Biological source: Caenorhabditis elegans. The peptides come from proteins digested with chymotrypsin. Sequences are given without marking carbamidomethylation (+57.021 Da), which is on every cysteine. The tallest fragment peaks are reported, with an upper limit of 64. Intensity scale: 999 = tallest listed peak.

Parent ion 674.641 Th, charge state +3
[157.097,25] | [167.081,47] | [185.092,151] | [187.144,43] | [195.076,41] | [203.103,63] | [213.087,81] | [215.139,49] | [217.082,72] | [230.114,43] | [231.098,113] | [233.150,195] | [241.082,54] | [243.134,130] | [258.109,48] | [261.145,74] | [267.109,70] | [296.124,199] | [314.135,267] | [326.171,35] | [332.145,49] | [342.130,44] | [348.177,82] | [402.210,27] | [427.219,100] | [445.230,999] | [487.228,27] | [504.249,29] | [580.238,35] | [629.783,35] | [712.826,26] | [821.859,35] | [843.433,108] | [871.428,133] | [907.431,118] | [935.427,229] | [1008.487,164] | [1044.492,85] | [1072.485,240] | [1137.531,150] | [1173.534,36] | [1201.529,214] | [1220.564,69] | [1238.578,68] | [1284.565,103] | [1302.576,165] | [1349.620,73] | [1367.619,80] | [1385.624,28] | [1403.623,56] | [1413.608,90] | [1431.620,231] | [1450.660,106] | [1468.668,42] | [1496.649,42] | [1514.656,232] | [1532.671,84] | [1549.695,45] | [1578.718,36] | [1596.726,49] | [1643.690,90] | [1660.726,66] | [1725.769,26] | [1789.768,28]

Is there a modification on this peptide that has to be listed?
Yes: oxidation on M6.

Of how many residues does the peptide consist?
Its length is 17 residues.

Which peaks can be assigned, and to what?
215.139: y2-H2O; 233.150: y2; 314.135: internal TET-H2O; 332.145: internal TET; 487.228: b4; 821.859: b14-H2O 2+; 871.428: b8-CH4SO; 907.431: a8; 935.427: b8; 1008.487: b9-CH4SO; 1044.492: a9; 1072.485: b9; 1137.531: b10-CH4SO; 1173.534: a10; 1201.529: b10; 1238.578: b11-CH4SO; 1284.565: b11-H2O; 1302.576: b11; 1367.619: b12-CH4SO; 1403.623: a12; 1413.608: b12-H2O; 1431.620: b12; 1468.668: b13-CH4SO; 1514.656: b13-H2O; 1532.671: b13; 1596.726: b14-CH4SO; 1643.690: b14-NH3; 1660.726: b14; 1725.769: b15-CH4SO; 1789.768: b15

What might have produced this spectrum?
SRDQTM[Oxidation]SIHETETQETL (prob. 99%)

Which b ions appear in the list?
b4, b8, b9, b10, b11, b12, b13, b14 and b15.

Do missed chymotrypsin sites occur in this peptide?
No.

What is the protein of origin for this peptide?
U3 small nucleolar RNA-associated protein 13 C-terminal domain-containing protein (CELE_Y53C12B.1, O18215), residues 213 to 229.